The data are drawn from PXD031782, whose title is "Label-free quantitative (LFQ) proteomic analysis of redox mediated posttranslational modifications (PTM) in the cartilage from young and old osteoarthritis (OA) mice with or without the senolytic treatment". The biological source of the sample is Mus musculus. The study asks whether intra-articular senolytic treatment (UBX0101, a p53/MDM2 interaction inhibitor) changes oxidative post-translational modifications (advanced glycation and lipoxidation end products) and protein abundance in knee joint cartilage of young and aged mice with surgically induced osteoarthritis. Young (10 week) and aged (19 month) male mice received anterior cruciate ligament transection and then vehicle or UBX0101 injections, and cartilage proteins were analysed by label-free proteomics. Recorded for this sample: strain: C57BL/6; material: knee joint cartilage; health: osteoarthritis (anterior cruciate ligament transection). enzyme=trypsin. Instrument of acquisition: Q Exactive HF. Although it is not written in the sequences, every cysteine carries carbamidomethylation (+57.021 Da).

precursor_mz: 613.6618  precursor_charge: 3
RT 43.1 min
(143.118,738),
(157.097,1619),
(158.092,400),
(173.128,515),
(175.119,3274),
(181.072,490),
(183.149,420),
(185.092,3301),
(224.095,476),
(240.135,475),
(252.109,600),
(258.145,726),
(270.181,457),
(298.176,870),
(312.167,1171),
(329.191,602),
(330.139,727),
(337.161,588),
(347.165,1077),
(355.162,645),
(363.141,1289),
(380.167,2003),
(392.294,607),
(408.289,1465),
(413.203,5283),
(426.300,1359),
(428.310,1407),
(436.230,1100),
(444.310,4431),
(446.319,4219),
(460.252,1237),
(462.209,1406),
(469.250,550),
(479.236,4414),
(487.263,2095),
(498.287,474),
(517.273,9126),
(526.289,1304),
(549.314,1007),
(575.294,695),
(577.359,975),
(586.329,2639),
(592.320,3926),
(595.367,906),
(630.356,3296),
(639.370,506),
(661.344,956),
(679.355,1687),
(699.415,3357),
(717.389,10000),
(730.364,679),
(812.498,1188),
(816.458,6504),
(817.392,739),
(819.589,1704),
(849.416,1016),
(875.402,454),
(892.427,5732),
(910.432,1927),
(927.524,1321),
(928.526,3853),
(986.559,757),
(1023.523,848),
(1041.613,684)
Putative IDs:
1. (+43.01)-HAQVISSSGIVSLGIGDR (high)
Mods: carbamylation on the N-terminus; Calculated mass: 1837.9646 Da; Bonds covered: 15 of 17; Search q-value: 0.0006; Measured neutral mass: 1837.964 Da; Stretches of unproven order: G16-D17
Annotation:
(143.118,738) <unknown>,
(157.097,1619) <unknown>,
(158.092,400) <y1-NH3>,
(173.128,515) <unknown>,
(175.119,3274) <y1>,
(181.072,490) <b1>,
(183.149,420) <unknown>,
(185.092,3301) <unknown>,
(224.095,476) <unknown>,
(240.135,475) <SGI-H2O internal>,
(252.109,600) <b2>,
(258.145,726) <SGI internal>,
(270.181,457) <GIV internal>,
(298.176,870) <unknown>,
(312.167,1171) <unknown>,
(329.191,602) <unknown>,
(330.139,727) <y3-NH3>,
(337.161,588) <unknown>,
(347.165,1077) <y3>,
(355.162,645) <unknown>,
(363.141,1289) <b3-NH3>,
(380.167,2003) <b3>,
(392.294,607) <unknown>,
(408.289,1465) <unknown>,
(413.203,5283) <unknown>,
(426.300,1359) <unknown>,
(428.310,1407) <unknown>,
(436.230,1100) <unknown>,
(444.310,4431) <unknown>,
(446.319,4219) <unknown>,
(460.252,1237) <y4>,
(462.209,1406) <b4-NH3>,
(469.250,550) <unknown>,
(479.236,4414) <b4>,
(487.263,2095) <unknown>,
(498.287,474) <unknown>,
(517.273,9126) <y5>,
(526.289,1304) <unknown>,
(549.314,1007) <unknown>,
(575.294,695) <b5-NH3>,
(577.359,975) <unknown>,
(586.329,2639) <unknown>,
(592.320,3926) <b5>,
(595.367,906) <unknown>,
(630.356,3296) <y6>,
(639.370,506) <unknown>,
(661.344,956) <b6-H2O>,
(679.355,1687) <b6>,
(699.415,3357) <unknown>,
(717.389,10000) <y7>,
(730.364,679) <unknown>,
(812.498,1188) <unknown>,
(816.458,6504) <y8>,
(817.392,739) <unknown>,
(819.589,1704) <unknown>,
(849.416,1016) <unknown>,
(875.402,454) <unknown>,
(892.427,5732) <b9-H2O>,
(910.432,1927) <b9>,
(927.524,1321) <unknown>,
(928.526,3853) <unknown>,
(986.559,757) <y10>,
(1023.523,848) <b10>,
(1041.613,684) <unknown>